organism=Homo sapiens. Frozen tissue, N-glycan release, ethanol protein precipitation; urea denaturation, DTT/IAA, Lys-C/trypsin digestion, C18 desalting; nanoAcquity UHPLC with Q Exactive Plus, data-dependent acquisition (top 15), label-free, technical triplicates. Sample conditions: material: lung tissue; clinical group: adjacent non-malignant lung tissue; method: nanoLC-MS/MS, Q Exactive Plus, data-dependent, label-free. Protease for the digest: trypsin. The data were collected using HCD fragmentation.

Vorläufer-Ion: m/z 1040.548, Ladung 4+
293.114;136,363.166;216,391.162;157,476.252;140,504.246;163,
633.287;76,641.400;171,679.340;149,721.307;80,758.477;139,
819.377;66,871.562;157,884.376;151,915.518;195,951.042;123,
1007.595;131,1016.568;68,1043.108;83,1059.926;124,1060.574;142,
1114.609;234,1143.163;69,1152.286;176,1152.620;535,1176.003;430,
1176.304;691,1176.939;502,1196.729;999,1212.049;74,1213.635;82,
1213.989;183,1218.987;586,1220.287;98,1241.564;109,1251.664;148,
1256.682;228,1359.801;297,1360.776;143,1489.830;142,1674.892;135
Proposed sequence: AGDFLEANYMNLQRSYTVAIAGYALAQMGRLKGPLLNK as its M+1 isotope
Estimated confidence: high
Backbone bonds with an ion: 11 of 37
Source protein: Complement C3 (C3, P01024)
Position in protein: 1172-1209
Observed mass: 4158.163 Da (M+1 peak)
Peak identities:
293.114;136 "?",363.166;216 "a4",391.162;157 "b4",476.252;140 "a5",504.246;163 "b5",
633.287;76 "b6",641.400;171 "y6",679.340;149 "?",721.307;80 "?",758.477;139 "?",
819.377;66 "?",871.562;157 "?",884.376;151 "?",915.518;195 "y17^2",951.042;123 "y18^2",
1007.595;131 "y19^2",1016.568;68 "?",1043.108;83 "y20^2",1059.926;124 "y29^3",1060.574;142 "?",
1114.609;234 "?",1143.163;69 "y22^2",1152.286;176 "y31^3",1152.620;535 "y31^3 13C",1176.003;430 "?",
1176.304;691 "?",1176.939;502 "?",1196.729;999 "?",1212.049;74 "?",1213.635;82 "?",
1213.989;183 "?",1218.987;586 "y33^3",1220.287;98 "?",1241.564;109 "?",1251.664;148 "?",
1256.682;228 "y34^3",1359.801;297 "?",1360.776;143 "?",1489.830;142 "?",1674.892;135 "?"